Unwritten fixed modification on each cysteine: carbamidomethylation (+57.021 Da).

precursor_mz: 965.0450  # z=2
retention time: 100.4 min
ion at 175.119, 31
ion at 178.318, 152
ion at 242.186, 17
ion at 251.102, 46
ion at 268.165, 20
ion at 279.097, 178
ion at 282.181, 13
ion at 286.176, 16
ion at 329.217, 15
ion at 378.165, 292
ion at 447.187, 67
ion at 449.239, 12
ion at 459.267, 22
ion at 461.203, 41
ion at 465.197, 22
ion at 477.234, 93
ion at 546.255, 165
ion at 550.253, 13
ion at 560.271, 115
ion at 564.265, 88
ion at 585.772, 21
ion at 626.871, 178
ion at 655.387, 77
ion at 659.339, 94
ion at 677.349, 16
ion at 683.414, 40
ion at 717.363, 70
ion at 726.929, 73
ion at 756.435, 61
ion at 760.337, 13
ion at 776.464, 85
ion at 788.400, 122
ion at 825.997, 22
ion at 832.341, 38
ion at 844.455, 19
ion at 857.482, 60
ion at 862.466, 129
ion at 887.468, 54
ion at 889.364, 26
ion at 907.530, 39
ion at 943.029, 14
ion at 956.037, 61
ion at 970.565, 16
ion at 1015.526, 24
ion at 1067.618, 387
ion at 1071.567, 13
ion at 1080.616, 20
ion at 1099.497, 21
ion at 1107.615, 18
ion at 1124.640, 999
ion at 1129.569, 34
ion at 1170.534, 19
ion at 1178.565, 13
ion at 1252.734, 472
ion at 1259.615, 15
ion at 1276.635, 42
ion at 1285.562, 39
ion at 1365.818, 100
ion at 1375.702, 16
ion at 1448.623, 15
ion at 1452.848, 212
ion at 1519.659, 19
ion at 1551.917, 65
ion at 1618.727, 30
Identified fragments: 175.119 y1; 459.267 y5; 655.387 y7; 756.435 y8; 857.482 y9; 970.565 y10; 1067.618 y11; 1124.640 y12; 1252.734 y13; 626.871 y13^2; 1365.818 y14; 683.414 y14^2; 1452.848 y15; 726.929 y15^2; 1551.917 y16; 776.464 y16^2; 825.997 y17^2; 907.530 y18^2; 279.097 b2; 378.165 b3; 477.234 b4; 564.265 b5; 677.349 b6; 862.466 b8; 1107.615 y12-17; 546.255 b5-18; 659.339 b6-18; 844.455 b8-18; 251.102 a2; 449.239 a4; 956.037 precursor-18^2; 242.186 int. IK; 268.165 int. GPL; 286.176 int. VVS; 329.217 int. SIK
Peptide candidates:
#1 DYVVSIKGPLTTPVGGGIR, high, 99%
Intensity explained: 79%
Bonds covered: 14 of 18
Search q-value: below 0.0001
Observed mass: 1928.075 Da
Order taken from the database: P13-V14, G15-I18

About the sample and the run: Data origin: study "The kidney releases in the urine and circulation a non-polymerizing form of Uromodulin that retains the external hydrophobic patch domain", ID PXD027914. The protease here was trypsin. The data were collected using HCD fragmentation.